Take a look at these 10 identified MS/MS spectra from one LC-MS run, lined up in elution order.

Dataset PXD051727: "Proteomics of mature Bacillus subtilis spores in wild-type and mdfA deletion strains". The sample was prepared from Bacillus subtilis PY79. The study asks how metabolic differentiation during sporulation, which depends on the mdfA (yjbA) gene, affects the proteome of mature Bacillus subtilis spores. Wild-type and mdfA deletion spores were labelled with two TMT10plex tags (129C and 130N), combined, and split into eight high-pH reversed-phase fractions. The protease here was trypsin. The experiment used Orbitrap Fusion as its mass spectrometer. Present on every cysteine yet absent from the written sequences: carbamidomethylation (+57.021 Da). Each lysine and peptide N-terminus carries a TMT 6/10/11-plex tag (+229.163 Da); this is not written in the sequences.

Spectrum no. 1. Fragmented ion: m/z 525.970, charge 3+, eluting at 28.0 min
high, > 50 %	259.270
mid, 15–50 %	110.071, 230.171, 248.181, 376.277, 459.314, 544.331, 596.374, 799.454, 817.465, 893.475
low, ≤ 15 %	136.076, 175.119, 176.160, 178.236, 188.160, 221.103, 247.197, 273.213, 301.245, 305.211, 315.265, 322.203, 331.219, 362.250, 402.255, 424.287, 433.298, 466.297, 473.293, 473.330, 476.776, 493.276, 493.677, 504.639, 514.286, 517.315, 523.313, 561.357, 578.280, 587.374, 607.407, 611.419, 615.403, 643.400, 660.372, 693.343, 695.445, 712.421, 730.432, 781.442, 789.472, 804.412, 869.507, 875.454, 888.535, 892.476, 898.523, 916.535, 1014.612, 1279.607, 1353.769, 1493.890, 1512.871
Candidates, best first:
  TAAAVSSVHM(+15.99)K, 99%
Matched intensity: 53%
From protein: Cyclic pyranopterin monophosphate synthase (moaC, O05520)
Precursor neutral mass: 1574.888 Da
Stretches of unproven order: none
Annotated peaks:
  110.071 immonium H
  230.171 tag ion
  331.219 b1
  376.277 y1
  402.255 b2
  459.314 y2-CH4SO
  473.293 b3
  504.639 precursor-CH4SO+++
  523.313 y2
  544.331 b4
  596.374 y3-CH4SO
  615.403 a5
  643.400 b5
  660.372 y3
  695.445 y4-CH4SO
  712.421 b6-H2O
  730.432 b6
  789.472 a7
  799.454 b7-H2O
  817.465 b7
  869.507 y6-CH4SO
  888.535 a8
  898.523 b8-H2O
  916.535 b8

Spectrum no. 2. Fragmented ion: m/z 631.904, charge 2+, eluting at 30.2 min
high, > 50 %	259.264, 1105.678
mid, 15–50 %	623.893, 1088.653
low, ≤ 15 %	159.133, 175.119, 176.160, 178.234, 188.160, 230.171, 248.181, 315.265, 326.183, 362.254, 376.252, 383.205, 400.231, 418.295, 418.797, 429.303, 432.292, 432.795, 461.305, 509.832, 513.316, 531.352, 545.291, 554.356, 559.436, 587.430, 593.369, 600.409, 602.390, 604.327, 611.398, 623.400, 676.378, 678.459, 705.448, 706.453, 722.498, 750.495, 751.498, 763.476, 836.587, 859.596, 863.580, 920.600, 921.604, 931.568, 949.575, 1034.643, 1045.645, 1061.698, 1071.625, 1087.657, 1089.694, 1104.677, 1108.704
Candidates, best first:
  KYLGPAR, 90%
Matched intensity: 11%
From protein: Probable fructose-bisphosphate aldolase (fbaA, P13243)
Precursor neutral mass: 1261.793 Da
Stretches of unproven order: P5-A6
Annotated peaks:
  175.119 y1
  230.171 tag ion
  326.183 y3-NH3
  383.205 y4-NH3
  400.231 y4
  513.316 y5
  559.436 a1
  587.430 b1
  676.378 y6
  722.498 a2
  750.495 b2
  863.580 b3
  920.600 b4

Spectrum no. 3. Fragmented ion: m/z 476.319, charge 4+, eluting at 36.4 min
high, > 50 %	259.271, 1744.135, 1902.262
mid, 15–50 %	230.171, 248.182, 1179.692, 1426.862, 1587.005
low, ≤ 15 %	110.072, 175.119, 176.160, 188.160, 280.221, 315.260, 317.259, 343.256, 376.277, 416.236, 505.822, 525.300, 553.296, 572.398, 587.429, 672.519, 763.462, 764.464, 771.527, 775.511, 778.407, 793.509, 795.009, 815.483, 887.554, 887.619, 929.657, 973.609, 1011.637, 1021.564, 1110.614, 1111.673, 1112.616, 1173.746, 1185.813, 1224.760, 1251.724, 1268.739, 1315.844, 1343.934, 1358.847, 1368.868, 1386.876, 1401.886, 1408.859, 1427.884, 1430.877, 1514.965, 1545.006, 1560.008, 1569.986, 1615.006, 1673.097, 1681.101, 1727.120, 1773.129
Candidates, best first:
  KISEGKPVK, 90%
Matched intensity: 23%
From protein: Alkaline phosphatase 4 (phoA, P19406)
Precursor neutral mass: 1901.247 Da
Stretches of unproven order: I2-G5, P7-V8
Annotated peaks:
  230.171 tag ion
  376.277 y1
  572.398 y3
  587.429 b1
  672.519 a2
  929.657 y4
  973.609 b5
  1315.844 y8
  1902.262 precursor

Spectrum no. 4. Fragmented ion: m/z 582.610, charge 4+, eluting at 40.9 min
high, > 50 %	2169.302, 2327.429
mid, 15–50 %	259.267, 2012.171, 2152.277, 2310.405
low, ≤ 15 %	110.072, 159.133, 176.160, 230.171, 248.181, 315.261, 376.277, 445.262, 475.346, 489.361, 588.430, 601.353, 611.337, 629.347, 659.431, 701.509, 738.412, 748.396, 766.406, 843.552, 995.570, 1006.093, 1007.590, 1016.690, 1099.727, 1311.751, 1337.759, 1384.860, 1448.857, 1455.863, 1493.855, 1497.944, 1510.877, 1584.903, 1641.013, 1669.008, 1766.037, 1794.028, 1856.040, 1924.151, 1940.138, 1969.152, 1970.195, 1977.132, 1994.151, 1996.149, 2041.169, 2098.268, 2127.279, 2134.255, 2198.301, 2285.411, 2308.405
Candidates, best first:
  KREFYEKPSVK, 90%
Matched intensity: 26%
From protein: Small ribosomal subunit protein bS21 (rpsU, P21478)
Precursor neutral mass: 2326.411 Da
Stretches of unproven order: K1-R2, F4-E6, P8-S9
Annotated peaks:
  230.171 tag ion
  376.277 y1
  475.346 y2
  659.431 y4
  1016.690 y5
  1311.751 b6
  1455.863 y8
  1584.903 y9
  1641.013 a7
  1669.008 b7
  2327.429 precursor

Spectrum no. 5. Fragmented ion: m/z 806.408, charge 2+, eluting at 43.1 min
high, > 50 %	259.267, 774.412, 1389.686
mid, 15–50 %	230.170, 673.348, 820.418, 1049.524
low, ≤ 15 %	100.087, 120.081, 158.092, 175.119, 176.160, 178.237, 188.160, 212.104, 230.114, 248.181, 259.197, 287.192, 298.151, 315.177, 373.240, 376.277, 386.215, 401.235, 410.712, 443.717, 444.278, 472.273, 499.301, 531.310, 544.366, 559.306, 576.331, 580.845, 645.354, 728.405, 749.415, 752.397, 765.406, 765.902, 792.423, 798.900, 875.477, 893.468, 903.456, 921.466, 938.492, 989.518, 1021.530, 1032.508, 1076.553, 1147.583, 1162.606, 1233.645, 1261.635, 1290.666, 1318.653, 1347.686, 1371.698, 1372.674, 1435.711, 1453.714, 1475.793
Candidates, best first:
  GNASNFTQLAGM(+15.99)R, 99%
Matched intensity: 53%
From protein: DNA-directed RNA polymerase subunit beta' (rpoC, P37871)
Precursor neutral mass: 1610.801 Da
Stretches of unproven order: none
Annotated peaks:
  120.081 immonium F
  158.092 y1-NH3
  175.119 y1
  230.170 tag ion
  259.197 a1
  287.192 b1
  315.177 y3-CH4SO
  373.240 a2
  386.215 y4-CH4SO
  401.235 b2
  444.278 a3
  472.273 b3
  499.301 y5-CH4SO
  531.310 a4
  559.306 b4
  645.354 a5
  673.348 b5
  728.405 y7-CH4SO
  774.412 precursor-CH4SO++
  792.423 a6
  820.418 b6
  875.477 y8-CH4SO
  893.468 a7
  903.456 b7-H2O
  921.466 b7
  989.518 y9-CH4SO
  1021.530 a8
  1049.524 b8
  1076.553 y10-CH4SO
  1147.583 y11-CH4SO
  1162.606 b9
  1233.645 b10
  1261.635 y12-CH4SO
  1290.666 b11

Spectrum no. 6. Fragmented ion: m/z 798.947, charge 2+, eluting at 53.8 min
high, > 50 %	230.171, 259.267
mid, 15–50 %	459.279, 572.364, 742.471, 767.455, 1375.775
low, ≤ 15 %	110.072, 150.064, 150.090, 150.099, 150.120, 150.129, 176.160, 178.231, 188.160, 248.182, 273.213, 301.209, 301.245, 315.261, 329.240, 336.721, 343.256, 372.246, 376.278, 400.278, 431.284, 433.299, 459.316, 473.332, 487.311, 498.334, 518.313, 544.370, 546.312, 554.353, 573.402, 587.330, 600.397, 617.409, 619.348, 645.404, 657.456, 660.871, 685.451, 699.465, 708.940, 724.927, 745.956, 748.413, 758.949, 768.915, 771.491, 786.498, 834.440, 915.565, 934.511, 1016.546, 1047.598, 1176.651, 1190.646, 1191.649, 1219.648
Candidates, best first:
  IGSLVSQCM(+15.99)K, 90%
Matched intensity: 23%
From protein: D-3-phosphoglycerate dehydrogenase (serA, P35136)
Precursor neutral mass: 1595.879 Da
Stretches of unproven order: Q7-M9
Annotated peaks:
  230.171 tag ion
  315.261 a1
  343.256 b1
  376.278 y1
  400.278 b2
  459.316 a3
  487.311 b3
  600.397 b4
  619.348 y3-CH4SO
  699.465 b5
  786.498 b6
  834.440 y5-CH4SO
  1190.646 y9-CH4SO

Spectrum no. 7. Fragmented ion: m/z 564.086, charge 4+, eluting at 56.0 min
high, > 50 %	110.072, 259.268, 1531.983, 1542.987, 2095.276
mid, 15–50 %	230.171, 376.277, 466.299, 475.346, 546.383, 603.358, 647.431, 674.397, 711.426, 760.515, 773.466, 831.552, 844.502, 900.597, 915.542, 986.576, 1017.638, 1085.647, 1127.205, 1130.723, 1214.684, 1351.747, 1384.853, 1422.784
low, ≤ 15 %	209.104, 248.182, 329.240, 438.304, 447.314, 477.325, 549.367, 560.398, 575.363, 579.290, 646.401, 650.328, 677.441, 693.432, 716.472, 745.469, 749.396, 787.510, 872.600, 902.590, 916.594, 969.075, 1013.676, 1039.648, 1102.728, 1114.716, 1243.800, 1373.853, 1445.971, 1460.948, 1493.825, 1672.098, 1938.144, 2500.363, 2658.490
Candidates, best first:
  VHHAVAAAVEHAALTAVK, 99%
Matched intensity: 54%
From protein: NAD-dependent malic enzyme 1 (mleA, P54572)
Precursor neutral mass: 2252.315 Da
Stretches of unproven order: none
Annotated peaks:
  110.072 immonium H
  209.104 internal HA
  230.171 tag ion
  329.240 b1
  376.277 y1
  438.304 a2
  466.299 b2
  475.346 y2
  546.383 y3
  575.363 a3
  603.358 b3
  646.401 a4
  647.431 y4
  674.397 b4
  745.469 a5
  760.515 y5
  773.466 b5
  831.552 y6
  844.502 b6
  902.590 y7
  915.542 b7
  986.576 b8
  1039.648 y8
  1085.647 b9
  1214.684 b10
  1351.747 b11
  1422.784 b12
  1493.825 b13

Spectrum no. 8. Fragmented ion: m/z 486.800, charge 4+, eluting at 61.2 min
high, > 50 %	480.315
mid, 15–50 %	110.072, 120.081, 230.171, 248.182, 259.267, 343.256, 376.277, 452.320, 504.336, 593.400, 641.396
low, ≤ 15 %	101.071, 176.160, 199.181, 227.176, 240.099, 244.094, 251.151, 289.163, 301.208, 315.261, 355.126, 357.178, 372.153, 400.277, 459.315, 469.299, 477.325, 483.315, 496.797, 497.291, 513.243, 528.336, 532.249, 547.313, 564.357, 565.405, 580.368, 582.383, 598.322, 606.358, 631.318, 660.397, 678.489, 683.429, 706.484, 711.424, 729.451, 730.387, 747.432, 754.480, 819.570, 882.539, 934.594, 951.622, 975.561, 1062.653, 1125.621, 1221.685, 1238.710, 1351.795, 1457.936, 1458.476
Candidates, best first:
  IHLLLDQQLHQK, 99%
Matched intensity: 68%
From protein: Sensor protein BceS (bceS, O35044)
Precursor neutral mass: 1943.171 Da
Stretches of unproven order: none
Annotated peaks:
  101.071 immonium Q
  110.072 immonium H
  199.181 internal LL-CO
  227.176 internal LL
  230.171 tag ion
  244.094 internal DQ
  251.151 internal HL
  315.261 a1
  343.256 b1
  357.178 internal LDQ
  372.153 internal DQQ
  376.277 y1
  452.320 a2
  480.315 b2
  497.291 y6-NH3++
  504.336 y2
  565.405 a3
  593.400 b3
  641.396 y3
  678.489 a4
  706.484 b4
  754.480 y4
  819.570 b5
  882.539 y5
  934.594 b6
  1062.653 b7
  1125.621 y7
  1221.685 y8-NH3
  1238.710 y8
  1351.795 y9
Apparently also in the isolation window: VAM(+15.99)LSFSTK (3+, m/z 486.62): b2 400.277, y2 477.325, b3 547.313, y3 564.357, b4 660.397, y4 711.424, b5 747.432

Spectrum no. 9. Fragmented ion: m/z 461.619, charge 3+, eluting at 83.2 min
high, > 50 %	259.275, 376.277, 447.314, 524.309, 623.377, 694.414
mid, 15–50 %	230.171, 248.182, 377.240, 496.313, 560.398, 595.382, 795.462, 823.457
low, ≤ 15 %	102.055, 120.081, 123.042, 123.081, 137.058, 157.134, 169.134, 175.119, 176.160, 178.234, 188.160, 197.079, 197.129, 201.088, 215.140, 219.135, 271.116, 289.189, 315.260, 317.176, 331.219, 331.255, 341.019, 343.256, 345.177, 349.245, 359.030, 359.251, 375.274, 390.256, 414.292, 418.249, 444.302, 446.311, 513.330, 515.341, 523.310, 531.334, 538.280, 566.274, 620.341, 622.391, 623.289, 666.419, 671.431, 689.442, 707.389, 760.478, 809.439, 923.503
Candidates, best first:
  FFVAELAK, 99%
Matched intensity: 76%
From protein: Acetylglutamate kinase (argB, P68729)
Precursor neutral mass: 1381.835 Da
Stretches of unproven order: none
Annotated peaks:
  102.055 immonium E
  120.081 immonium F
  201.088 internal AE
  230.171 tag ion
  349.245 a1
  359.251 y1-NH3
  376.277 y1
  377.240 b1
  447.314 y2
  496.313 a2
  524.309 b2
  560.398 y3
  595.382 a3
  623.377 b3
  666.419 a4
  671.431 y4-H2O
  689.442 y4
  694.414 b4
  760.478 y5
  795.462 a5
  823.457 b5

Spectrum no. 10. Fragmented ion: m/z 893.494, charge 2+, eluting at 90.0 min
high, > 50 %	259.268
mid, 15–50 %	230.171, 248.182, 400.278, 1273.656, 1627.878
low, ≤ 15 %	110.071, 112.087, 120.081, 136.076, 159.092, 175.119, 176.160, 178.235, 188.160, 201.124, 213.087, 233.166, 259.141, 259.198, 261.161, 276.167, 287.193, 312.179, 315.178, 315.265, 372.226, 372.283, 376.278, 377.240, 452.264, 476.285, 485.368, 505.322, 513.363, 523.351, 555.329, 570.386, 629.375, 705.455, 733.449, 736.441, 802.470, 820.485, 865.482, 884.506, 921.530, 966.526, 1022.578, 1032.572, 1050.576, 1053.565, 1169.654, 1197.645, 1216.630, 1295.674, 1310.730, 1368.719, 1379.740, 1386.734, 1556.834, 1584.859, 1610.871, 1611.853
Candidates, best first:
  GLIGYSTEFLSLTR, 90%
Matched intensity: 55%
From protein: Large ribosomal subunit assembly factor BipA (bipA, O07631)
Precursor neutral mass: 1784.973 Da
Stretches of unproven order: S11-L12
Annotated peaks:
  112.087 immonium R-NH3
  120.081 immonium F
  136.076 immonium Y
  175.119 y1
  201.124 internal LS
  230.171 tag ion
  233.166 internal FL-CO
  259.141 y2-NH3
  259.198 a1
  261.161 internal FL
  276.167 y2
  287.193 b1
  372.226 y3-NH3
  372.283 a2
  400.278 b2
  476.285 y4
  485.368 a3
  513.363 b3
  570.386 b4
  705.455 a5
  733.449 b5
  736.441 y6
  802.470 b6-H2O
  820.485 b6
  865.482 y7
  884.506 precursor-H2O++
  921.530 b7
  966.526 y8
  1022.578 a8
  1032.572 b8-H2O
  1050.576 b8
  1053.565 y9
  1169.654 a9
  1197.645 b9
  1216.630 y10
  1273.656 y11
  1310.730 b10
  1368.719 y12-H2O
  1379.740 b11-H2O
  1386.734 y12